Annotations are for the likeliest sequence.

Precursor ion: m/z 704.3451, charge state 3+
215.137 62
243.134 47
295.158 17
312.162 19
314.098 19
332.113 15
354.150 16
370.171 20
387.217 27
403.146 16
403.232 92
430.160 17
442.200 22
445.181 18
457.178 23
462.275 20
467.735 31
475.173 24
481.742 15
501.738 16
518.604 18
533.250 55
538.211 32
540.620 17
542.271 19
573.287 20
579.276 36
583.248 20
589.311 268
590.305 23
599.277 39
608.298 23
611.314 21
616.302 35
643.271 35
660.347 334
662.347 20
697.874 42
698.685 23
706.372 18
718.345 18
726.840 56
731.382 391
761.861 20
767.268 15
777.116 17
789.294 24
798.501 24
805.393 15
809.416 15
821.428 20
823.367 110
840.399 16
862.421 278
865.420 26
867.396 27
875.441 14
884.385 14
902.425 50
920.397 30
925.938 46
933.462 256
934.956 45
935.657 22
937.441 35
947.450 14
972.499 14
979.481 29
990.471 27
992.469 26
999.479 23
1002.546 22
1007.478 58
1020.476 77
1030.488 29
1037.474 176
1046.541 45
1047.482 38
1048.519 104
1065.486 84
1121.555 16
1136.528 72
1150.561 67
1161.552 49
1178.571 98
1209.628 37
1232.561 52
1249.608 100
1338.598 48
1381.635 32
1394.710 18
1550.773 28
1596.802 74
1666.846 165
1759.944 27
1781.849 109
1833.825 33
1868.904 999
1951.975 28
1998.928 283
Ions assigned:
403.232  y(3) +LDR
589.311  y(4) +W
295.158  y(4)^2
660.347  y(5) +A
731.382  y(6) +A
862.421  y(7) +M
933.462  y(8) +A
1046.541  y(9) +L
1209.628  y(10) +Y
1394.710  y(11) +K[+57.0215]
697.874  y(11)^2
1666.846  y(14) +ASN
1781.849  y(15) +D
1868.904  y(16) +S
934.956  y(16)^2
999.479  y(17)^2 +E
243.134  b(2) +LE
902.425  b(8)
1065.486  b(9) +Y
533.250  b(9)^2
1178.571  b(10) +L
1249.608  b(11) +A
761.861  b(14)^2 +MAA
925.938  y(16)-H2O^2
990.471  y(17)-H2O^2
1047.482  b(9)-H2O
1161.552  b(10)-NH3
1232.561  b(11)-NH3
616.302  b(11)-H2O^2
215.137  a(2)
403.146  internal ESDA
462.275  internal K[+57.0215]YL
Assignment: LESDASNK[+57.0215]YLAMAAWLDR
Probability correct: 0.90
Modifications: carbamidomethylation on K8; Precursor error: -0.9 ppm; Bond coverage: 13 of 17; Protein: Ferritin (SAMN05444388_109126, A0A1M5S586); Organism: Flavobacterium johnsoniae; Observed mass: 2110.013 Da; Residues the ladder does not order: A5-N7, L16-R18

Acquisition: Organism of origin: Flavobacterium johnsoniae. The protease used was trypsin. Mass spectrometer: timsTOF Pro.